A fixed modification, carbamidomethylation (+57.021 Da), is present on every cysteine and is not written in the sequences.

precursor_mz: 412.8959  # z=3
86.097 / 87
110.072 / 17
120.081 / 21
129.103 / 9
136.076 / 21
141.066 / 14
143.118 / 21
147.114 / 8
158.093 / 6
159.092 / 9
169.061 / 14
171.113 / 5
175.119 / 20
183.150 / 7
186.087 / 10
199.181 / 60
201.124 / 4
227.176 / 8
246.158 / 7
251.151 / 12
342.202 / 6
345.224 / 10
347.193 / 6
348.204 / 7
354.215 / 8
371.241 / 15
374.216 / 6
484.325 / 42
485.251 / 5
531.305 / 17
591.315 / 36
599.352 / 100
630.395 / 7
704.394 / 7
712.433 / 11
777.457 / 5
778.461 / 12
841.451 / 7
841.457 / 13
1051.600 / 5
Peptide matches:
  ANPLHLPFAEK 0.99
Formula: C58H89N15O15 | Calculated mass: 1235.6663 Da | Explained intensity: 36% | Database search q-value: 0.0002
Peak annotations:
86.097 / 87 = imm. L/I
110.072 / 17 = imm. H
120.081 / 21 = imm. F
129.103 / 9 = y1-H2O+
136.076 / 21 = n/a
141.066 / 14 = n/a
143.118 / 21 = n/a
147.114 / 8 = y1+
158.093 / 6 = a2+
159.092 / 9 = n/a
169.061 / 14 = b2-NH3+
171.113 / 5 = n/a
175.119 / 20 = n/a
183.150 / 7 = n/a
186.087 / 10 = b2+
199.181 / 60 = n/a
201.124 / 4 = n/a
227.176 / 8 = n/a
246.158 / 7 = n/a
251.151 / 12 = n/a
342.202 / 6 = n/a
345.224 / 10 = n/a
347.193 / 6 = y3+
348.204 / 7 = PLH internal
354.215 / 8 = n/a
371.241 / 15 = n/a
374.216 / 6 = n/a
484.325 / 42 = n/a
485.251 / 5 = n/a
531.305 / 17 = n/a
591.315 / 36 = y5+
599.352 / 100 = n/a
630.395 / 7 = n/a
704.394 / 7 = y6+
712.433 / 11 = n/a
777.457 / 5 = n/a
778.461 / 12 = n/a
841.451 / 7 = n/a
841.457 / 13 = y7+
1051.600 / 5 = y9+

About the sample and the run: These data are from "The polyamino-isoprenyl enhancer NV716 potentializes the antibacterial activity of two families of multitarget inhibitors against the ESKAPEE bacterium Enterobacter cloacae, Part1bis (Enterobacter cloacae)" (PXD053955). The sample was taken from Enterobacter cloacae. Experimental condition: strain: ATCC 23355; material: cell lysate; extract: streptavidin enrichment of click-labelled proteins. Proteins were proteolysed with trypsin. These spectra were measured on Q Exactive Plus. Multiply charged fragments may be listed at their singly charged m/z, since the data were charge-deconvoluted.